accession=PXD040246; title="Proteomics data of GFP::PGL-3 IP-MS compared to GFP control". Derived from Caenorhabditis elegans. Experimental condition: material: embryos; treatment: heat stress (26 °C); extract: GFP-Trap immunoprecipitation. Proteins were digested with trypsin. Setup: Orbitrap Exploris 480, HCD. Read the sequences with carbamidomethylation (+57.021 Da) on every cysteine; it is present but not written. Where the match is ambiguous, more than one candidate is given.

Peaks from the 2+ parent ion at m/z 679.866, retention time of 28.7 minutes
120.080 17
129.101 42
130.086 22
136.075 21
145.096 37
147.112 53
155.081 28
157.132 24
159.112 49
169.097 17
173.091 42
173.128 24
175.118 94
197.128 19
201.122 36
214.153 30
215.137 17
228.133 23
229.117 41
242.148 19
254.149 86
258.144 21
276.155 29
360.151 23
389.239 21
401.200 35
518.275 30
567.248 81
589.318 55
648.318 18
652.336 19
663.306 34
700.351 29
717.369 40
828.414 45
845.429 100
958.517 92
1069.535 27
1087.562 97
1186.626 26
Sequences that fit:
#1 ATVELQQAEIEK (90%)
PTMs: none
Theoretical neutral mass: 1357.7089 Da
Matched intensity: 71%
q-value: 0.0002
Organism: Caenorhabditis elegans
Neutral mass: 1357.717 Da
Fragment ions: 129.101 is y1-H2O, 130.086 is y1-NH3, 145.096 is a2, 147.112 is y1, 155.081 is b2-H2O, 173.091 is b2, 173.128 is TV-CO internal, 201.122 is TV internal, 214.153 is LQ-CO internal, 229.117 is VE internal, 242.148 is LQ internal, 254.149 is b3-H2O, 258.144 is y2-H2O, 276.155 is y2, 389.239 is y3, 401.200 is b4, 518.275 is y4, 589.318 is y5, 700.351 is y6-NH3, 717.369 is y6, 828.414 is y7-NH3, 845.429 is y7, 958.517 is y8, 1069.535 is y9-H2O, 1087.562 is y9, 1186.626 is y10